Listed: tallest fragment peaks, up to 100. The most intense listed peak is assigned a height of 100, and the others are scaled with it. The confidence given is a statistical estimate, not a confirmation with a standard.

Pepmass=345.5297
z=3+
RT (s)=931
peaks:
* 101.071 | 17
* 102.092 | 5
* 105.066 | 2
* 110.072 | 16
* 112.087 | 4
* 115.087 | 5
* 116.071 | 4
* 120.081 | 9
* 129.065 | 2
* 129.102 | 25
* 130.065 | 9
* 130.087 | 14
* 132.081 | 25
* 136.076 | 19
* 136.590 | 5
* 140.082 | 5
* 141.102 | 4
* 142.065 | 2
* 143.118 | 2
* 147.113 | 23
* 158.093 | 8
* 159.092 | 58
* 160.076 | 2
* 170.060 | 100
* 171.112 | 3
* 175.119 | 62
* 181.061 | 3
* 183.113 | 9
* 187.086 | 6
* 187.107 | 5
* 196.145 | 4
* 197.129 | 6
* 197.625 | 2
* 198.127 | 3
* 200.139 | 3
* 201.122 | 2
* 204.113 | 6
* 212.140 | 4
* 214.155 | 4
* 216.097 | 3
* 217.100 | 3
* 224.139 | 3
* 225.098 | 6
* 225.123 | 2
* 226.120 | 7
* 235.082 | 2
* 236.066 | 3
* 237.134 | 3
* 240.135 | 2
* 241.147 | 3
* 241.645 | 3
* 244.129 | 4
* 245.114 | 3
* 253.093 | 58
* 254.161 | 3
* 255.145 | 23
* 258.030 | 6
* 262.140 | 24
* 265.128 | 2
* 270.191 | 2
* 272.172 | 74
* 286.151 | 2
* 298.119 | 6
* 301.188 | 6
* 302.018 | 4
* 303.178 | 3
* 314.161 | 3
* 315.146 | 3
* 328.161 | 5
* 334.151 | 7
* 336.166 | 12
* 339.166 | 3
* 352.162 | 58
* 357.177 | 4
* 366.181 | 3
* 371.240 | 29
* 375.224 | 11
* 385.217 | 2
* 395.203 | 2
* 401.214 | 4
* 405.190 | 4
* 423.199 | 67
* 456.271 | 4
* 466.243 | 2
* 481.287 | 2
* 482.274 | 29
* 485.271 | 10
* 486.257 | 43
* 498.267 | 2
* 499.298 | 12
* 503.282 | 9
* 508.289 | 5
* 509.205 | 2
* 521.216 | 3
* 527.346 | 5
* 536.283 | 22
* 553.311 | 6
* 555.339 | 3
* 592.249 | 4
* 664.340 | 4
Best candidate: DHVALQVPR, confident
Modified residues: none
Theoretical neutral mass: 1033.5669 Da
Mass error: +0.4 ppm
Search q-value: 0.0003
From protein: Protein chibby homolog 2 (CBY2, Q8NA61)
Species: Homo sapiens
Precursor neutral mass: 1033.567 Da
Identified fragments:
| m/z | ion |
|---|---|
| 101.071 | immonium Q |
| 110.072 | immonium H |
| 112.087 | immonium R-NH3 |
| 136.590 | y2++ |
| 143.118 | internal VA-CO |
| 158.093 | y1-NH3 |
| 171.112 | internal VA |
| 175.119 | y1 |
| 197.129 | internal VP |
| 225.098 | a2 |
| 235.082 | b2-H2O |
| 237.134 | internal HV |
| 253.093 | b2 |
| 254.161 | y2-H2O |
| 255.145 | y2-NH3 |
| 272.172 | y2 |
| 334.151 | b3-H2O |
| 352.162 | b3 |
| 371.240 | y3 |
| 395.203 | a4 |
| 405.190 | b4-H2O |
| 423.199 | b4 |
| 481.287 | y4-H2O |
| 482.274 | y4-NH3 |
| 499.298 | y4 |
| 508.289 | a5 |
| 536.283 | b5 |
| 664.340 | b6 |

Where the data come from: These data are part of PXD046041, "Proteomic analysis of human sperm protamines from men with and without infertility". Species of origin: Homo sapiens. Sample conditions: material: sperm; extract: acid-extracted protamines, gel bands of protamine 1 and 2. The digesting enzyme was trypsin. These spectra were measured on Orbitrap Fusion Lumos.